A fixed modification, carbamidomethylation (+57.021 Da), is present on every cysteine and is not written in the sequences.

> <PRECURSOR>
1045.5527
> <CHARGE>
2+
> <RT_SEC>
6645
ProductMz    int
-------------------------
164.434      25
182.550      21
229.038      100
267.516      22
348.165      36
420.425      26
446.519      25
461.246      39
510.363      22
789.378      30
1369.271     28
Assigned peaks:
- 789.38: y8+
- 348.17: b3+
- 461.25: b4+
Candidate: [Gln->pyro-Glu]-QVHLLLDMLAAIAGPENSSK - 0.60
Precursor neutral mass: 2089.091 Da

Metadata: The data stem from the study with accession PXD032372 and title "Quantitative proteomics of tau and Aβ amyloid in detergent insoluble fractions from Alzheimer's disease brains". The sample analysed here came from Homo sapiens. Conditions of this sample: material: frontal cortex; clinical group: Alzheimer's disease. Protease used: trypsin. Spectra were recorded on Orbitrap Eclipse using HCD fragmentation.